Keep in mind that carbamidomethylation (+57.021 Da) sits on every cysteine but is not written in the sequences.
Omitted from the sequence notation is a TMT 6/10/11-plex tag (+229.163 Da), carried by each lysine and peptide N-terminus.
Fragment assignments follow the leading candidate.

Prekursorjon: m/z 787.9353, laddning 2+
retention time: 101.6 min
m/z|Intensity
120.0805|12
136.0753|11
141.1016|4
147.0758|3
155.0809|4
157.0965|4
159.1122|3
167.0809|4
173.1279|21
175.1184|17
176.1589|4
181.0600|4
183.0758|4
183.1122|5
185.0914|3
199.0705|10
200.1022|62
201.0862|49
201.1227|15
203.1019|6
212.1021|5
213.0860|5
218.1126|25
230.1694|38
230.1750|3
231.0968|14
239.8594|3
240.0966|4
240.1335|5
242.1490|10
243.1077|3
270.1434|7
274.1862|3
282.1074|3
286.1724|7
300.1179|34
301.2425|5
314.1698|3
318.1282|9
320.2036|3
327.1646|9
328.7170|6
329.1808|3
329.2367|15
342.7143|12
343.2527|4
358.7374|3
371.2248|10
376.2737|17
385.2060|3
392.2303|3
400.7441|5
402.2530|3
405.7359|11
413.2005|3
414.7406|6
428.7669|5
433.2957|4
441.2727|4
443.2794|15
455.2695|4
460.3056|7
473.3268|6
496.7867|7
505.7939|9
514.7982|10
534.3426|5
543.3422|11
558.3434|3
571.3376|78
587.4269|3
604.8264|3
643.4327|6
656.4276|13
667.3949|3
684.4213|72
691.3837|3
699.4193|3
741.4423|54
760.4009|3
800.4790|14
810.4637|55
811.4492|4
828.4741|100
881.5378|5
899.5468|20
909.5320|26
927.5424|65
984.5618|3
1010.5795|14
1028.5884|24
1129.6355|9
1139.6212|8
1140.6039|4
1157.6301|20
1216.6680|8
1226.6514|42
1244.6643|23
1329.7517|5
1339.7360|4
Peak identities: 218.1126 [y2], 329.2367 [b1], 443.2794 [b2], 571.3376 [b3], 684.4213 [b4], 741.4423 [b5], 828.4741 [b6], 927.5424 [b7], 1028.5884 [b8], 1157.6301 [b9], 1244.6643 [b10], 200.1022 [y2-H2O], 201.0862 [y2-NH3], 314.1698 [y3-NH3], 667.3949 [b4-NH3], 810.4637 [b6-H2O], 811.4492 [b6-NH3], 909.5320 [b7-H2O], 1010.5795 [b8-H2O], 1139.6212 [b9-H2O], 1140.6039 [b9-NH3], 1226.6514 [b10-H2O], 1339.7360 [b11-H2O], 301.2425 [a1], 543.3422 [a3], 656.4276 [a4], 800.4790 [a6], 899.5468 [a7], 1129.6355 [a9], 1216.6680 [a10], 173.1279 [VT-CO internal], 183.1122 [VT-H2O internal], 201.1227 [VT internal], 203.1019 [TE-CO internal], 213.0860 [TE-H2O internal], 231.0968 [TE internal], 242.1490 [QI internal], 243.1077 [NQ internal], 300.1179 [TES-H2O internal], 318.1282 [TES internal], 329.1808 [SLQ internal], 230.1694 [whole tag]
Best hit: VNQIGSVTESLQA (prob. 50%); alternatively VNQIGSVTESIQA (prob. 50%)

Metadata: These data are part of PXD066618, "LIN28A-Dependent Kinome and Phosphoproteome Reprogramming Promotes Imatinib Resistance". Organism: Homo sapiens. The study compares the proteome and phosphoproteome of the K562 chronic myeloid leukemia cell line with an imatinib-resistant derivative (ImR), cultured with or without imatinib, to find mediators of tyrosine kinase inhibitor resistance. Further TMT plexes compare ImR cells with LIN28A shRNA knockdown against scrambled control, and K562 cells overexpressing LIN28A against empty vector. Each run is a high-pH fraction of one multiplexed TMT-11plex pool, so conditions are mixed within each run. Proteins were subjected to digestion with trypsin. MS instrument: Q Exactive Plus | fragmentation: HCD.